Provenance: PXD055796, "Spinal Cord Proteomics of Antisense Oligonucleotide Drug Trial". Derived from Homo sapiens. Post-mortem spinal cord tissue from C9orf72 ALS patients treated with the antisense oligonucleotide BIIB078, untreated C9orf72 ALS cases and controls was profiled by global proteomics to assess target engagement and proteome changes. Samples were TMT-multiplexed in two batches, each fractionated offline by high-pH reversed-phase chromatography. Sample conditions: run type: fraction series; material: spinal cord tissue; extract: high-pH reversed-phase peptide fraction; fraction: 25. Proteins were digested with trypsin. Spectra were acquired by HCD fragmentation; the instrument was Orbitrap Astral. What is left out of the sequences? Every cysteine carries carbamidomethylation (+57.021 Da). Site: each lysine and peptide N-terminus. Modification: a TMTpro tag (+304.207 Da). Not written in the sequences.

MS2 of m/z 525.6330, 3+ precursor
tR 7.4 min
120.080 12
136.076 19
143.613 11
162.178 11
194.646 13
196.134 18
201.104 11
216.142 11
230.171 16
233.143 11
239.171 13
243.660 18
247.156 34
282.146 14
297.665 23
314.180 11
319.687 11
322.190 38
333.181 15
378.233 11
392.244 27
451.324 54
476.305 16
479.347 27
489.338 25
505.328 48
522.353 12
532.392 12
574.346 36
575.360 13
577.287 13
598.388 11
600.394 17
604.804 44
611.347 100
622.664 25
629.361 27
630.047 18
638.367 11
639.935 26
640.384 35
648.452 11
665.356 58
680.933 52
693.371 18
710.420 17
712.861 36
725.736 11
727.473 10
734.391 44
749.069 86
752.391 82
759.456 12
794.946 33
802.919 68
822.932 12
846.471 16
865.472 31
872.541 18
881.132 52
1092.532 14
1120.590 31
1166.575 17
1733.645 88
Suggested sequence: SLCSLVCK 99%
Precursor mass error: -2.9 ppm | Share of listed intensity explained: 22% | Backbone bonds with an ion: 6 of 7 | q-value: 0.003 | Protein match: FGGY carbohydrate kinase domain-containing protein (FGGY, Q96C11) | Organism: Homo sapiens
Peaks accounted for:
120.080 12 ?
136.076 19 ?
143.613 11 ?
162.178 11 ?
194.646 13 ?
196.134 18 ?
201.104 11 ?
216.142 11 ?
230.171 16 ?
233.143 11 ?
239.171 13 ?
243.660 18 ?
247.156 34 ?
282.146 14 ?
297.665 23 y2-NH3 2+
314.180 11 ?
319.687 11 ?
322.190 38 ?
333.181 15 ?
378.233 11 ?
392.244 27 b1
451.324 54 ?
476.305 16 ?
479.347 27 ?
489.338 25 ?
505.328 48 b2
522.353 12 ?
532.392 12 ?
574.346 36 ?
575.360 13 ?
577.287 13 ?
598.388 11 ?
600.394 17 ?
604.804 44 ?
611.347 100 y2
622.664 25 ?
629.361 27 ?
630.047 18 ?
638.367 11 ?
639.935 26 ?
640.384 35 ?
648.452 11 ?
665.356 58 b3
680.933 52 ?
693.371 18 ?
710.420 17 y3
712.861 36 ?
725.736 11 ?
727.473 10 ?
734.391 44 ?
749.069 86 ?
752.391 82 b4
759.456 12 ?
794.946 33 ?
802.919 68 ?
822.932 12 ?
846.471 16 ?
865.472 31 b5
872.541 18 ?
881.132 52 ?
1092.532 14 ?
1120.590 31 ?
1166.575 17 ?
1733.645 88 ?